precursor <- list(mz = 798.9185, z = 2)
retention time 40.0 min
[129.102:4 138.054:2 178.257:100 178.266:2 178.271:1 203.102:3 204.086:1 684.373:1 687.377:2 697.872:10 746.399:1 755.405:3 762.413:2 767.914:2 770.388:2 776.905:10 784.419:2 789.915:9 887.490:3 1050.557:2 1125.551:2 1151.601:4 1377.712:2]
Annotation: 203.102 is y2, 687.377 is y7, 887.490 is y9, 1050.557 is y10, 1151.601 is y11, 1125.551 is b11, 697.872 is b13++, 746.399 is b14++, 1377.712 is b13-NH3, 789.915 is parent-H2O++
Best candidate: TSTRTYSLGSALRPS (prob. 0.99)
Modified residues: none
Calculated monoisotopic mass: 1595.8267 Da
Bonds covered: 7 of 14
Species: Homo sapiens
Measured neutral mass: 1595.822 Da

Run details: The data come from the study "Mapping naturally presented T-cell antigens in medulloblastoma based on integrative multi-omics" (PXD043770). Species of origin: Homo sapiens. Sample details: material: brain tumor tissue; clinical group: medulloblastoma; extract: HLA class II immunoprecipitation (Tü39 and L243). Undigested sample; no protease applied. Run on Orbitrap Fusion Lumos, fragmented with HCD.